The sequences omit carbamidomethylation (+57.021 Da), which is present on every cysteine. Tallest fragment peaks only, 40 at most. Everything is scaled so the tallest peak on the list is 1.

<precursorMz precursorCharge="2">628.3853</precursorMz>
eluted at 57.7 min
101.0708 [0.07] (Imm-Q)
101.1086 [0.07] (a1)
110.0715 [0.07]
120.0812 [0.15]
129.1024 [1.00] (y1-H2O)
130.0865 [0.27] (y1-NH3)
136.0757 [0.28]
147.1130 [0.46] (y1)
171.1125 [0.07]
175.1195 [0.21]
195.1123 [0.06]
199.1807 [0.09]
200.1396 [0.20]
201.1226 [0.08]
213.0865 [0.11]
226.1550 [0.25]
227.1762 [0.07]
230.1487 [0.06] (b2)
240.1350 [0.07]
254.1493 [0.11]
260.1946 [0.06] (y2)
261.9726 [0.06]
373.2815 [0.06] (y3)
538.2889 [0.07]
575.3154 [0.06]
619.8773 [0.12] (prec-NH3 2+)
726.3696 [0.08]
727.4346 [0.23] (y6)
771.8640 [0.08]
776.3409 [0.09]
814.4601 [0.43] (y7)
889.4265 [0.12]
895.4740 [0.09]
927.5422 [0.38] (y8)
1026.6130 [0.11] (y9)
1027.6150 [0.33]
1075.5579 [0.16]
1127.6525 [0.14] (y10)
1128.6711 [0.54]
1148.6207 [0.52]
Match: KTVISPQELLK
Confidence: 0.99
Formula: C57H102N14O17 | Monoisotopic mass: 1254.7547 Da | Error: +1.0 ppm | Explained intensity: 46% | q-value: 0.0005 | Neutral mass: 1254.756 Da | Residues whose order the peaks leave open: P6-E8

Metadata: The specimen is from Drosophila melanogaster. Recorded for this sample: strain: w1118; material: sperm from seminal vesicles; time: 7 days old; medium: cornmeal medium. The proteins had been digested by trypsin. Acquisition was done on Q Exactive.